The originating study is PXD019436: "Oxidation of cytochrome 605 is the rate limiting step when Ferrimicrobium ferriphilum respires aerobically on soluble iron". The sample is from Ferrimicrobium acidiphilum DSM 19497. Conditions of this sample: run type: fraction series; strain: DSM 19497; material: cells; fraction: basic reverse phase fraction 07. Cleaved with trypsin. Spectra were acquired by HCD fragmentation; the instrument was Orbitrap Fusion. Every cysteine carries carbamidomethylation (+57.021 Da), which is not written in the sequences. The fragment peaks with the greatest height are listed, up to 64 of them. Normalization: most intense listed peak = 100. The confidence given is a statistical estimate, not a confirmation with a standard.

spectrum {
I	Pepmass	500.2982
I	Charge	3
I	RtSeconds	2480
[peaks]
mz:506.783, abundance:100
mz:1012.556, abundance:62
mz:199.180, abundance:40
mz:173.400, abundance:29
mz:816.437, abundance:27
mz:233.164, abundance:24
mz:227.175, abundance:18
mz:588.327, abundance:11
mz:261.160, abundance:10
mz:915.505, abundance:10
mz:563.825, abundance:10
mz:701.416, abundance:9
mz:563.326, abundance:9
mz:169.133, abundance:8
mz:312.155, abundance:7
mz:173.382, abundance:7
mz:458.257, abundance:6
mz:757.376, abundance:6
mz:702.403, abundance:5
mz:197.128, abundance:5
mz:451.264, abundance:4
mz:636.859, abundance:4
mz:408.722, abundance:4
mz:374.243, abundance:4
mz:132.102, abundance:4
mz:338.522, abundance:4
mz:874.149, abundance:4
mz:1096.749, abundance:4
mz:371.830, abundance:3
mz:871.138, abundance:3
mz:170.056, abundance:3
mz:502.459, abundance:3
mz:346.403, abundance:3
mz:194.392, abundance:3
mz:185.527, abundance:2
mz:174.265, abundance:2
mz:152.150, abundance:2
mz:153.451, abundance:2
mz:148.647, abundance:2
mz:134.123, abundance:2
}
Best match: IIFLPVDLHYLR, 0.99
Modified residues: none
Precursor error: +1.3 ppm
Share of listed intensity explained: 80%
Bond coverage: 8 of 11
Protein: N-acetylglucosaminyl-diphospho-decaprenol L-rhamnosyltransferase (wbbL3, A0A0D8FVD5)
Taxon: Ferrimicrobium acidiphilum
Identified fragments: {"169.133": "int. PV-CO", "197.128": "int. PV", "199.180": "a2", "227.175": "b2", "233.164": "int. IF-CO", "261.160": "int. IF", "312.155": "int. PVD", "374.243": "b3", "408.722": "y6++", "451.264": "y3", "458.257": "y7++", "506.783": "y8++", "563.326": "y9++", "563.825": "y9++ isotope", "588.327": "y4", "636.859": "y10++", "701.416": "y5", "816.437": "y6", "915.505": "y7", "1012.556": "y8"}